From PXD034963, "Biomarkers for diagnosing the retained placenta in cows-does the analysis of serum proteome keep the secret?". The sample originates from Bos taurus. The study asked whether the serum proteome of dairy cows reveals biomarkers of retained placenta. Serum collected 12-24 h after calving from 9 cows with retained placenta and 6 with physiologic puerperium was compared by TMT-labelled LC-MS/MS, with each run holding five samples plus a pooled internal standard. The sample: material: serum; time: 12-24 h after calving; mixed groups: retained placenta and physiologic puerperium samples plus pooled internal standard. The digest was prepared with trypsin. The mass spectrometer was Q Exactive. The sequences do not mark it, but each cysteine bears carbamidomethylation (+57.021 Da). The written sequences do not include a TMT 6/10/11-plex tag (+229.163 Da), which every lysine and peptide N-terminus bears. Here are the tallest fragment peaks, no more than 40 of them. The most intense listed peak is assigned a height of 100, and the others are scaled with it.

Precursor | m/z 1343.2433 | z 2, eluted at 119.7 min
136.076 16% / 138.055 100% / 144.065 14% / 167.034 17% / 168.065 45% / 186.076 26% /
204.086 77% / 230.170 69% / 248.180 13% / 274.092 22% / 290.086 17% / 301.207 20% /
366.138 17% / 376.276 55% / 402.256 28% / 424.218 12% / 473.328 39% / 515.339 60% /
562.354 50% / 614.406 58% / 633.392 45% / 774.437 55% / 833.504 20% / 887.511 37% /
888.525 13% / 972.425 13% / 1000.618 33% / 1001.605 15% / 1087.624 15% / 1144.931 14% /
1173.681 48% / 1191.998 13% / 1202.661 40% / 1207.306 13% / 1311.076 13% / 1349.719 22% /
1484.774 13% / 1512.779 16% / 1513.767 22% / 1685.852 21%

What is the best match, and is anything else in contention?
#1 ATLVCLISDFYPGSVTVAWK (prob. 99%)

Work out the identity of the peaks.
136.08 is Y immonium; 230.17 is intact tag; 301.21 is b1; 376.28 is y1; 402.26 is b2; 515.34 is b3; 562.35 is y2; 614.41 is b4; 633.39 is y3; 774.44 is b5; 833.50 is y5; 887.51 is b6; 1000.62 is b7; 1001.61 is y7-H2O; 1087.62 is b8; 1173.68 is y9; 1202.66 is b9; 1349.72 is b10; 1512.78 is b11; 1685.85 is y13

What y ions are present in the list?
y1, y2, y3, y5, y9 and y13.